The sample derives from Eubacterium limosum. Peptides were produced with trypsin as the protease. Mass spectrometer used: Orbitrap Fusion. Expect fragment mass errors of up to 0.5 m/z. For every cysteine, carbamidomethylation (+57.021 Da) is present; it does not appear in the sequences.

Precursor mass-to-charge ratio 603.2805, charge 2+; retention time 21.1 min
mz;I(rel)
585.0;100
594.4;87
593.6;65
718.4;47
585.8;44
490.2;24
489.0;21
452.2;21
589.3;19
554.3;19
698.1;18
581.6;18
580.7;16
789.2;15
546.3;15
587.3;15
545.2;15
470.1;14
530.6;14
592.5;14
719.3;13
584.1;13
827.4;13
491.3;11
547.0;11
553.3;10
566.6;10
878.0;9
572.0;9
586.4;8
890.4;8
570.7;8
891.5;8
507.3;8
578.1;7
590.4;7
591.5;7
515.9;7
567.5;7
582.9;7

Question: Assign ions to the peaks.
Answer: precursor-H2O^2+ = 594.4, y6 = 718.4, y4 = 490.2, y5 = 589.3, y7 = 789.2, b5-H2O = 470.1, y6 iso1 = 719.3, b8-H2O = 827.4, y8 = 890.4, y5 iso1 = 590.4

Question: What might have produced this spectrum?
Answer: EGETAEVEVDK
Estimated confidence: near certain